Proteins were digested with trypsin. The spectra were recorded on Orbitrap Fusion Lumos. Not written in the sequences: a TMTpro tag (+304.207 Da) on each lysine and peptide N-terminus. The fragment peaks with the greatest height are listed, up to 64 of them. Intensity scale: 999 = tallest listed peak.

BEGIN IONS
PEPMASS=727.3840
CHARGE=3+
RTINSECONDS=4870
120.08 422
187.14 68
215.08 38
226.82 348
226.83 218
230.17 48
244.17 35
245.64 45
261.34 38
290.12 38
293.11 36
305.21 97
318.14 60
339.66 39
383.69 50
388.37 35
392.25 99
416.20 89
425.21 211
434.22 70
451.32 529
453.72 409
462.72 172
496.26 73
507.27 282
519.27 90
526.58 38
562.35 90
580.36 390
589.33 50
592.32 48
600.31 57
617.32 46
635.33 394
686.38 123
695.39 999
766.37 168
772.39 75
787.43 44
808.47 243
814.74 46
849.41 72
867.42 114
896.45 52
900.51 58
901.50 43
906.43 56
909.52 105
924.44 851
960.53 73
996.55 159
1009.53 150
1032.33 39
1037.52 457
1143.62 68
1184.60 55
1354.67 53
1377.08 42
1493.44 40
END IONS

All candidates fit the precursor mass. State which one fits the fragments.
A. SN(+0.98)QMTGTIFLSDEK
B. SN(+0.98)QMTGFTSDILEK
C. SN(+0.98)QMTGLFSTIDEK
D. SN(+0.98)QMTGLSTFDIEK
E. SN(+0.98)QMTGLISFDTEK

The answer is C, SN(+0.98)QMTGLFSTIDEK. Matched b and y ions: 9 for A, 8 for B, 15 for C, 11 for D and 10 for E.

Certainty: 98%
Ions assigned: 120.08 is imm. F, 290.12 is MTG internal, 305.21 is cleaved tag, 392.25 is b1, 451.32 is y1, 507.27 is b2, 562.35 is y2-H2O, 580.36 is y2, 617.32 is b3-H2O, 635.33 is b3, 695.39 is y3, 766.37 is b4, 808.47 is y4, 849.41 is b5-H2O, 867.42 is b5, 896.45 is a6, 906.43 is b6-H2O, 909.52 is y5, 924.44 is b6, 996.55 is y6, 1009.53 is a7, 1037.52 is b7, 1143.62 is y7, 1184.60 is b8, 1354.67 is b10-H2O